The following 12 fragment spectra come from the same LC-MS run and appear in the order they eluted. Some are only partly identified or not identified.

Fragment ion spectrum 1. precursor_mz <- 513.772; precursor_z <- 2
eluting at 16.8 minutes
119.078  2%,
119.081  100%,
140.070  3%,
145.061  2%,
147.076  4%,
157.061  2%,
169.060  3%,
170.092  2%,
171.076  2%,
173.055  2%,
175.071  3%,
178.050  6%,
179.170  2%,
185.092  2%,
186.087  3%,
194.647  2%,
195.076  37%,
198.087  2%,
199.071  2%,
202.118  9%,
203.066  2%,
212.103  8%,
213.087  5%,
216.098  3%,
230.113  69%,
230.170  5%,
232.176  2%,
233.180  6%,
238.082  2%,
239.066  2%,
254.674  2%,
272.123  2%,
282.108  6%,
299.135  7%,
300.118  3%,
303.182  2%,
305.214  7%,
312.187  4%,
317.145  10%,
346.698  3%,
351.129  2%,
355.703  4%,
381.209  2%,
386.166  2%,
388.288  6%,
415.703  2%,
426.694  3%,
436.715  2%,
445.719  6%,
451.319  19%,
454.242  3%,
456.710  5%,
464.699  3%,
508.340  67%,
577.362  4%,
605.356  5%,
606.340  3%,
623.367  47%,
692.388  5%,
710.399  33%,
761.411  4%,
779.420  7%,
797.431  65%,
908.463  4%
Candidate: TQSSDGK[TMTpro] - 99%
Peak assignments: 145.061 internal-DG-CO | 147.076 internal-SS-CO | 157.061 internal-SS-H2O | 173.055 internal-DG | 175.071 internal-SS | 198.087 internal-QS-H2O | 202.118 a2 | 203.066 internal-SD | 212.103 b2-H2O | 213.087 b2-NH3 | 216.098 internal-QS | 230.113 b2 | 299.135 b3-H2O | 300.118 b3-NH3 | 305.214 tag ion | 317.145 b3 | 346.698 y4-H2O²⁺ | 355.703 y4²⁺ | 386.166 b4-H2O | 451.319 y1 | 454.242 y6-H2O²⁺ | 508.340 y2 | 605.356 y3-H2O | 606.340 y3-NH3 | 623.367 y3 | 692.388 y4-H2O | 710.399 y4 | 779.420 y5-H2O | 797.431 y5 | 908.463 y6-NH3

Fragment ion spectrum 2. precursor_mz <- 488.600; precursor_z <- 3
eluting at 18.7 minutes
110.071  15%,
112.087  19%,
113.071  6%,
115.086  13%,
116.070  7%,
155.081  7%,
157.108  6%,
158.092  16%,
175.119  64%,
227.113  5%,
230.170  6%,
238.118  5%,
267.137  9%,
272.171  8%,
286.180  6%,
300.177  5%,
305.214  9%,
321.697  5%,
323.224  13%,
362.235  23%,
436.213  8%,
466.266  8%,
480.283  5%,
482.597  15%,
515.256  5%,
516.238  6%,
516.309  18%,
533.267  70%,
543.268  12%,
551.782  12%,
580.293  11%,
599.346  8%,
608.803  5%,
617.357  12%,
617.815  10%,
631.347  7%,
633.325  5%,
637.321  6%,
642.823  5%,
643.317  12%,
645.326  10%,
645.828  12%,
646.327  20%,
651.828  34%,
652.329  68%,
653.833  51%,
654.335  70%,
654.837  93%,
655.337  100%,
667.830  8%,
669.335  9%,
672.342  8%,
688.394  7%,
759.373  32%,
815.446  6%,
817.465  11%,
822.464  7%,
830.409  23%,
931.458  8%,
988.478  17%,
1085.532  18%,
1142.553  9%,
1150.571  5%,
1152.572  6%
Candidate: [TMTpro]-GPGTASRPSSSR - 99%
Peak assignments: 112.087 imm(R-NH3) | 157.108 y1-H2O | 158.092 y1-NH3 | 175.119 y1 | 267.137 y5²⁺ | 305.214 tag ion | 362.235 b1 | 436.213 y4 | 466.266 b7²⁺ | 482.597 prec-H2O³⁺ | 515.256 y5-H2O | 516.238 y5-NH3 | 516.309 b3 | 533.267 y5 | 543.268 y11-NH3²⁺ | 551.782 y11²⁺ | 599.346 b4-H2O | 617.357 b4 | 672.342 y6-NH3 | 688.394 b5 | 759.373 y7-NH3 | 830.409 y8-NH3 | 931.458 y9-NH3 | 988.478 y10-NH3 | 1085.532 y11-NH3

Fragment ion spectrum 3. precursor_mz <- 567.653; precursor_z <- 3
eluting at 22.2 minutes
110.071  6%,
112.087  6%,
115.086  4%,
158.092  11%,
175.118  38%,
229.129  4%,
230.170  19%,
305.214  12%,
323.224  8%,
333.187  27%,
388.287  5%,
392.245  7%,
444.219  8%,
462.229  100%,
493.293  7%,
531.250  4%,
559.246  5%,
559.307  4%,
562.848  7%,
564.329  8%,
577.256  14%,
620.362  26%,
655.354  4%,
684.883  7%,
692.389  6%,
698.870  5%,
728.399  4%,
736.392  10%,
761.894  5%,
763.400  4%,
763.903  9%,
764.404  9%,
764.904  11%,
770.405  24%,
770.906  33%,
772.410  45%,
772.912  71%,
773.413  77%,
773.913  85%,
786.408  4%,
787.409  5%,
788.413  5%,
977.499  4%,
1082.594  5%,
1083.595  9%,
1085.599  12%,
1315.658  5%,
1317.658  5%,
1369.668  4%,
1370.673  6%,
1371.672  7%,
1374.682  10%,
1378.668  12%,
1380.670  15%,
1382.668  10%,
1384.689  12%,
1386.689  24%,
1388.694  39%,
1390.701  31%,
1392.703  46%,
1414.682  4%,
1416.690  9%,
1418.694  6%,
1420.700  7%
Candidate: [TMTpro]-STAQK[TMTpro]N[Deamidated]ESAR - 99%
Peak assignments: 112.087 imm(R-NH3) | 158.092 y1-NH3 | 175.118 y1 | 229.129 y2-NH3 | 305.214 tag ion | 333.187 y3 | 392.245 b1 | 444.219 y4-H2O | 462.229 y4 | 493.293 b2 | 559.246 y5-H2O | 562.848 b5²⁺ | 564.329 b3 | 577.256 y5 | 620.362 b6²⁺ | 655.354 y9²⁺ | 684.883 b7²⁺ | 692.389 b4 | 728.399 b8²⁺ | 764.404 internal-K[TMTpro]N[Deamidated]ES

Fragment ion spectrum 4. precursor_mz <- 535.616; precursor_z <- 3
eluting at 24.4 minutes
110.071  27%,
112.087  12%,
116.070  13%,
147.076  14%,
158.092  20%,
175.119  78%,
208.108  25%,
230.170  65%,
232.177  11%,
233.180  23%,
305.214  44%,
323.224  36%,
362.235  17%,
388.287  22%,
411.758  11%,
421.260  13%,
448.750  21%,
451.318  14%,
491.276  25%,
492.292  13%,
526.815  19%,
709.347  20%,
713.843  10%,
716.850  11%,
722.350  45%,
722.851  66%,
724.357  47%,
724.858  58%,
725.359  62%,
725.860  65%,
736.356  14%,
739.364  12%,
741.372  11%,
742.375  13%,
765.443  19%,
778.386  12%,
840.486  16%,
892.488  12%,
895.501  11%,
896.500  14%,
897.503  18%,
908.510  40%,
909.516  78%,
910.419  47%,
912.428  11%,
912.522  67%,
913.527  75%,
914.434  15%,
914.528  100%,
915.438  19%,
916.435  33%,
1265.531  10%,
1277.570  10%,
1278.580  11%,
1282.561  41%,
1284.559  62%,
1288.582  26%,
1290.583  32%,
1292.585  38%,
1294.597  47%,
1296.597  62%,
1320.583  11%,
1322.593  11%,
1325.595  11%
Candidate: [TMTpro]-GEW[Dioxidation]K[TMTpro]C[Carbamidomethyl]ER - 40%
Peak assignments: 112.087 imm(R-NH3) | 158.092 y1-NH3 | 175.119 y1 | 305.214 tag ion | 362.235 b1 | 448.750 y4²⁺ | 491.276 b2 | 709.347 b3 | 896.500 y4

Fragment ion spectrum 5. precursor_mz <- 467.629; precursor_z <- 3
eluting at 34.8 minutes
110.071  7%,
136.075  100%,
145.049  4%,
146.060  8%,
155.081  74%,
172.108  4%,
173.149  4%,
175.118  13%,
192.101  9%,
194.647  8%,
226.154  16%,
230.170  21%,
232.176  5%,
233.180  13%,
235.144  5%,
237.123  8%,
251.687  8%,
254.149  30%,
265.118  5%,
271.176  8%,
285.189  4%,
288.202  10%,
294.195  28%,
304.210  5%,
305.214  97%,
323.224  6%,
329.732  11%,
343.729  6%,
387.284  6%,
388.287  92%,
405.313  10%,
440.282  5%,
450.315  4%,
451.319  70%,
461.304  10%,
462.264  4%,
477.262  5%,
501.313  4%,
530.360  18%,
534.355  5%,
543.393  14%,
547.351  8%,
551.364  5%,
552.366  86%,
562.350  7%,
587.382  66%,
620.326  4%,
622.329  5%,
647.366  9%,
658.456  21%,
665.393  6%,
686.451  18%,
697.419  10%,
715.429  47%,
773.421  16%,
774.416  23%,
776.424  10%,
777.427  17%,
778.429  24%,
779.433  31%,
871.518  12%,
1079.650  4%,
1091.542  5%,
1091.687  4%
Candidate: K[TMTpro]PGVYTK[TMTpro] - 70%
Peak assignments: 136.075 imm(Y) | 254.149 internal-PGV | 285.189 b3-H2O²⁺ | 294.195 b3²⁺ | 305.214 tag ion | 343.729 b4²⁺ | 405.313 a1 | 451.319 y1 | 530.360 b2 | 534.355 y2-H2O | 552.366 y2 | 587.382 b3 | 658.456 a4 | 686.451 b4 | 697.419 y3-H2O | 715.429 y3 | 871.518 y5

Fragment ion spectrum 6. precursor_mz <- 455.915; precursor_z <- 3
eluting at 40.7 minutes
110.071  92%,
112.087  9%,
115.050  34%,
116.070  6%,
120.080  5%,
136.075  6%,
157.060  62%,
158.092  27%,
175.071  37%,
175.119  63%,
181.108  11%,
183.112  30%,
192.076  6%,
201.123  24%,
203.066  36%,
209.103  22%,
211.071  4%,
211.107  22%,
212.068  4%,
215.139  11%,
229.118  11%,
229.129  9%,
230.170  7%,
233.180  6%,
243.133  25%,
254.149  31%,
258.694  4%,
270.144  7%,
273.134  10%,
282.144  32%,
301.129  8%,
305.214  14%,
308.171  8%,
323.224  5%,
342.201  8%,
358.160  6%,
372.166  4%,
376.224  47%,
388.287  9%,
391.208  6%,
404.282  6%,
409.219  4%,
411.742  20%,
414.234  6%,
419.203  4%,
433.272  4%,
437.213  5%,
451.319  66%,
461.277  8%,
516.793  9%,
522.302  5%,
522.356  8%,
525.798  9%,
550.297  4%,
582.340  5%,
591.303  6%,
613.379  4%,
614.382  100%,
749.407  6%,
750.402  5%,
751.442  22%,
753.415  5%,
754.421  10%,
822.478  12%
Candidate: SDLEVAHYK[TMTpro] - 99%
Peak assignments: 110.071 imm(H) | 136.075 imm(Y) | 175.071 a2 | 181.108 internal-AH-CO | 201.123 internal-DL-CO | 203.066 b2 | 209.103 internal-AH | 215.139 internal-LE-CO | 229.118 internal-DL | 243.133 internal-LE | 273.134 internal-HY-CO | 301.129 internal-HY | 305.214 tag ion | 308.171 internal-VAH | 342.201 internal-LEV | 358.160 internal-DLE | 372.166 internal-AHY | 376.224 y3²⁺ | 411.742 y4²⁺ | 437.213 internal-EVAH | 451.319 y1 | 461.277 y5²⁺ | 516.793 y6-H2O²⁺ | 525.798 y6²⁺ | 582.340 y7²⁺ | 614.382 y2 | 751.442 y3 | 822.478 y4

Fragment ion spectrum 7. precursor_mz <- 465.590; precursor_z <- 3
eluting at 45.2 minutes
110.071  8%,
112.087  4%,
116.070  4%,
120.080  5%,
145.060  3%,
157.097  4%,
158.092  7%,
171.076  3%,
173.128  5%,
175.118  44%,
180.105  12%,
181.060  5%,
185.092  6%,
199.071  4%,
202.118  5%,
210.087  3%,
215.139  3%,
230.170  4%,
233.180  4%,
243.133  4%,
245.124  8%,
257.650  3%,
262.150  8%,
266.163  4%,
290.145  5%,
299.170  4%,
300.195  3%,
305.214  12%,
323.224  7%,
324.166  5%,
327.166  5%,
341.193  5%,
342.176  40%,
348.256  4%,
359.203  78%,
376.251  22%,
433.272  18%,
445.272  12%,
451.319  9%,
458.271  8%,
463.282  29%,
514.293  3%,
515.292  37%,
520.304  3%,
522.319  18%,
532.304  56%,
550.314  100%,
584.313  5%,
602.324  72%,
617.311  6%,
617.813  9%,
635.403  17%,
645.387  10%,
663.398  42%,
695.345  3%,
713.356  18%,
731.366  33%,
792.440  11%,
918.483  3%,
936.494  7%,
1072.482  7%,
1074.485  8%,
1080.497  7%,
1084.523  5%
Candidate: [TMTpro]-ASSLESGVPSR at M+1 - 99%
Peak assignments: 112.087 imm(R-NH3) | 145.060 internal-SG | 157.097 internal-GV | 158.092 y1-NH3 | 175.118 y1 | 180.105 y3²⁺ | 185.092 internal-PS | 215.139 internal-LE-CO | 243.133 internal-LE | 245.124 y2-NH3 | 262.150 y2 | 305.214 tag ion | 341.193 y3-H2O | 342.176 y3-NH3 | 348.256 a1 | 359.203 y3 | 376.251 b1 | 445.272 b2-H2O | 458.271 y4 | 463.282 b2 | 515.292 y5 | 522.319 a3 | 532.304 b3-H2O | 550.314 b3 | 584.313 y6-H2O | 602.324 y6 | 635.403 a4 | 645.387 b4-H2O | 663.398 b4 | 713.356 y7-H2O | 731.366 y7 | 792.440 b5 | 918.483 b7-H2O | 936.494 b7

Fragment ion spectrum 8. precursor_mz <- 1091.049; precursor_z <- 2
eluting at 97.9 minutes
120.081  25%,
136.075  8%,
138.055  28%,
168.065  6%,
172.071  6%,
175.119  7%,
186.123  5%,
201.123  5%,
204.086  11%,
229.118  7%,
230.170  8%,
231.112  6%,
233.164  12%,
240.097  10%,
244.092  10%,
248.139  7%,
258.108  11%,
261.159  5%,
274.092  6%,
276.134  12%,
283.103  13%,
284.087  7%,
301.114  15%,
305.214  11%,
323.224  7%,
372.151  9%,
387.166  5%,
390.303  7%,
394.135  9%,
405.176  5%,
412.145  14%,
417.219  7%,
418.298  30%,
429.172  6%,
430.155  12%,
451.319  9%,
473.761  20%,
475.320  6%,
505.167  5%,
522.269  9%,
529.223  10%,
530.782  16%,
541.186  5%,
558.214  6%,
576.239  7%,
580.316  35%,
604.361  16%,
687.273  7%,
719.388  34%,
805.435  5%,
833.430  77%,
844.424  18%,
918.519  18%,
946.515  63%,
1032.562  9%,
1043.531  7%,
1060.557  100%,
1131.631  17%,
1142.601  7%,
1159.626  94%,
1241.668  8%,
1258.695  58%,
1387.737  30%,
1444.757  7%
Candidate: [TMTpro]-LGEDNINVVEGNEQFIS - 99%
Peak assignments: 120.081 imm(F) | 172.071 internal-GN | 201.123 y2-H2O | 229.118 internal-VE | 233.164 internal-FI-CO | 240.097 internal-EQ-H2O | 244.092 internal-NE | 248.139 internal-QF-CO | 258.108 internal-EQ | 261.159 internal-FI | 276.134 internal-QF | 283.103 internal-EGN-H2O | 301.114 internal-EGN | 305.214 tag ion | 372.151 internal-NEQ | 387.166 internal-EQF-H2O | 390.303 a1 | 405.176 internal-EQF | 418.298 b1 | 429.172 internal-GNEQ | 430.155 internal-EGNE | 475.320 b2 | 604.361 b3 | 719.388 b4 | 805.435 a5 | 833.430 b5 | 918.519 a6 | 946.515 b6 | 1032.562 a7 | 1043.531 b7-NH3 | 1060.557 b7 | 1131.631 a8 | 1142.601 b8-NH3 | 1159.626 b8 | 1241.668 b9-NH3 | 1258.695 b9 | 1387.737 b10 | 1444.757 b11

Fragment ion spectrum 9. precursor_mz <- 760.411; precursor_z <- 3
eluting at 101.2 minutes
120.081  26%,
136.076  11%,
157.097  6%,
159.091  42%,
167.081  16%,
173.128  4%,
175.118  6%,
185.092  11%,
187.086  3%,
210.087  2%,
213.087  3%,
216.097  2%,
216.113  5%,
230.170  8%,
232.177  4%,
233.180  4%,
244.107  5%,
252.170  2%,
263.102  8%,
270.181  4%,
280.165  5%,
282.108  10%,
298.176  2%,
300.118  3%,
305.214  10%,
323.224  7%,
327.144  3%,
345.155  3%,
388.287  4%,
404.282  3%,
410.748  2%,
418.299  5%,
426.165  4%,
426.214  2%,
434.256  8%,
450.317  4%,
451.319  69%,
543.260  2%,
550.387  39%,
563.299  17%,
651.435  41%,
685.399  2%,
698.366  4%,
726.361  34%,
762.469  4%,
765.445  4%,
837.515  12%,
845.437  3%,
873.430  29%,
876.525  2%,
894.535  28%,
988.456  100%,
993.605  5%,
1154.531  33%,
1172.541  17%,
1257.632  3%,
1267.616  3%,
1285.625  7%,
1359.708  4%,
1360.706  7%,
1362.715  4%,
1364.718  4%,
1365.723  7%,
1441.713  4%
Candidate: [TMTpro]-EEYFDPSIVGWTVK[TMTpro] at M+1 - 99%
Peak assignments: 120.081 imm(F) | 136.076 imm(Y) | 157.097 internal-VG | 159.091 imm(W) | 167.081 internal-PS-H2O | 185.092 internal-PS | 213.087 internal-DP | 216.113 internal-GW-CO | 244.107 internal-GW | 263.102 internal-FD | 270.181 internal-IVG | 280.165 internal-PSI-H2O | 282.108 internal-DPS-H2O | 298.176 internal-PSI | 300.118 internal-DPS | 305.214 tag ion | 327.144 internal-GWT-H2O | 345.155 internal-GWT | 410.748 y4-NH3²⁺ | 426.165 internal-YFD | 434.256 b1 | 451.319 y1 | 550.387 y2 | 563.299 b2 | 651.435 y3 | 698.366 a3 | 726.361 b3 | 837.515 y4 | 845.437 a4 | 873.430 b4 | 876.525 y5-H2O | 894.535 y5 | 988.456 b5 | 993.605 y6 | 1154.531 b7-H2O | 1172.541 b7 | 1257.632 a8 | 1267.616 b8-H2O | 1285.625 b8 | 1441.713 b10

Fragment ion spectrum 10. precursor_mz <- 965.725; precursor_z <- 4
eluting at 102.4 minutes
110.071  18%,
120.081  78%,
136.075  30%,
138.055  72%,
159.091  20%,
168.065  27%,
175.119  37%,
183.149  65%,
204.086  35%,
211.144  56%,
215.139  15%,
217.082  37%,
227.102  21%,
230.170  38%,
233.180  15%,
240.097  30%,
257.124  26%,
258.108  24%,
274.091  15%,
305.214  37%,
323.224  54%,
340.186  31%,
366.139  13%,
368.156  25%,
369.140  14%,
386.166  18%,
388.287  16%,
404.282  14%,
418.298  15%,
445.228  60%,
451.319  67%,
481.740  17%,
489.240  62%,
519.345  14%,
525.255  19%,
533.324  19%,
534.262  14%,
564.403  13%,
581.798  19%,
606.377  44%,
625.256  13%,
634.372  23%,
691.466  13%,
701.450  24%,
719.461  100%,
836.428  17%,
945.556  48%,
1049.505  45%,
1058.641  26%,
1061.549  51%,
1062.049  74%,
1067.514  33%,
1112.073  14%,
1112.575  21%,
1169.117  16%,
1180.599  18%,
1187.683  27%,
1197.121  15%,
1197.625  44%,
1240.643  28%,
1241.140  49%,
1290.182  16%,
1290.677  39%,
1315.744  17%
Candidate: [TMTpro]-TLSLPELEQQQEQ[Deamidated]QQEQQQEQVQM[Oxidation]LAPLES at M+1 - 40% or [TMTpro]-TLSLPELEQQQ[Deamidated]EQQQEQQQEQVQM[Oxidation]LAPLES at M+1 - 40%
Peak assignments (first sequence): 217.082 y2-H2O | 305.214 tag ion | 445.228 y4 | 519.345 b2 | 606.377 b3 | 691.466 a4 | 701.450 b4-H2O | 719.461 b4 | 945.556 b6 | 1058.641 b7 | 1187.683 b8 | 1315.744 b9

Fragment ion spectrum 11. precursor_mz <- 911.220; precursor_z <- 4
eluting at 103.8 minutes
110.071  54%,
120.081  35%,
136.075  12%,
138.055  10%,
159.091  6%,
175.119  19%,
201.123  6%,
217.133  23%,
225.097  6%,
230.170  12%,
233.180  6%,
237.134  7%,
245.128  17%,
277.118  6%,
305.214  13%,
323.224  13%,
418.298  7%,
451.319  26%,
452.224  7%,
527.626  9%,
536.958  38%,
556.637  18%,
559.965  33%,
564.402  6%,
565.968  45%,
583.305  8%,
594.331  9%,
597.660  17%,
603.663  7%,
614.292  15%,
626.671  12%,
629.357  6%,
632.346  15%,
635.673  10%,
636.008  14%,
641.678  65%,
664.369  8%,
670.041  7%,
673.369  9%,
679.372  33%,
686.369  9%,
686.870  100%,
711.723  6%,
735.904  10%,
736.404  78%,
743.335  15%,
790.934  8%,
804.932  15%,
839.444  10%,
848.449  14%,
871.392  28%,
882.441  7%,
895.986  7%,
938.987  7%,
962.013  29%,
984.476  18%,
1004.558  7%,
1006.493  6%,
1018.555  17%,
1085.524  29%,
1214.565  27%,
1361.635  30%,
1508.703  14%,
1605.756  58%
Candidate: [TMTpro]-YDK[TMTpro]NQDVHSINLPFFETLQEYFER at M+1 - 99%
Peak assignments: 110.071 imm(H) | 120.081 imm(F) | 136.075 imm(Y) | 175.119 y1 | 201.123 internal-SI | 217.133 internal-PF-CO | 225.097 internal-HS | 237.134 internal-VH | 245.128 internal-PF | 277.118 internal-FE | 305.214 tag ion | 452.224 internal-HSIN | 536.958 b8³⁺ | 565.968 b9³⁺ | 583.305 b2 | 603.663 b10³⁺ | 614.292 y4 | 629.357 b5²⁺ | 641.678 b11³⁺ | 679.372 b12³⁺ | 686.870 b6²⁺ | 711.723 b13³⁺ | 736.404 b7²⁺ | 743.335 y5 | 804.932 b8²⁺ | 839.444 b9-H2O²⁺ | 848.449 b9²⁺ | 871.392 y6 | 895.986 b10-H2O²⁺ | 962.013 b11²⁺ | 984.476 y7 | 1018.555 b12²⁺ | 1085.524 y8 | 1214.565 y9 | 1361.635 y10 | 1508.703 y11 | 1605.756 y12

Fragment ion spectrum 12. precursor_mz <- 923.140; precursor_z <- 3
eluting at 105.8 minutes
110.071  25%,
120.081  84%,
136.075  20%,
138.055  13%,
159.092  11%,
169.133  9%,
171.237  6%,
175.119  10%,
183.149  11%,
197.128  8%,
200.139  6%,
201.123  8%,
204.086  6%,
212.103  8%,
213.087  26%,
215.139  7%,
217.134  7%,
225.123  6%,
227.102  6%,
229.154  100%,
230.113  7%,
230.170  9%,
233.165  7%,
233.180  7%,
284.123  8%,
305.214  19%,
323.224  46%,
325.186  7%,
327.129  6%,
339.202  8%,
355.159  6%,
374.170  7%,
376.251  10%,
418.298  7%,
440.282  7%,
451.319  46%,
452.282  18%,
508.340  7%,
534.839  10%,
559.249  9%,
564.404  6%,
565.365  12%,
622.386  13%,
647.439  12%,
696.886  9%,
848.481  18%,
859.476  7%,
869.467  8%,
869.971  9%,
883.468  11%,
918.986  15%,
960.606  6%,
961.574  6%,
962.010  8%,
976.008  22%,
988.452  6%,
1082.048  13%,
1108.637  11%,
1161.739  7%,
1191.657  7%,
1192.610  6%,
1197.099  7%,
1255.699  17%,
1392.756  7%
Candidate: [TMTpro]-FLGPEIFFHPEFANPDFTQPI - 99%
Peak assignments: 110.071 imm(H) | 120.081 imm(F) | 212.103 internal-NP | 213.087 internal-PD | 227.102 internal-PE | 229.154 y2 | 230.113 internal-TQ | 284.123 internal-GPE | 305.214 tag ion | 327.129 internal-NPD | 339.202 y3-H2O | 374.170 internal-PEF | 452.282 b1 | 559.249 internal-PEFAN | 565.365 b2 | 622.386 b3 | 696.886 b9²⁺ | 848.481 b5 | 883.468 b12²⁺ | 918.986 b13²⁺ | 961.574 b6 | 976.008 b14²⁺ | 1082.048 b16²⁺ | 1108.637 b7 | 1197.099 b18-H2O²⁺ | 1255.699 b8 | 1392.756 b9

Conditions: Sample origin: Homo sapiens. Protein cleavage by trypsin. MS instrument: Orbitrap Exploris 480 | fragmentation: HCD.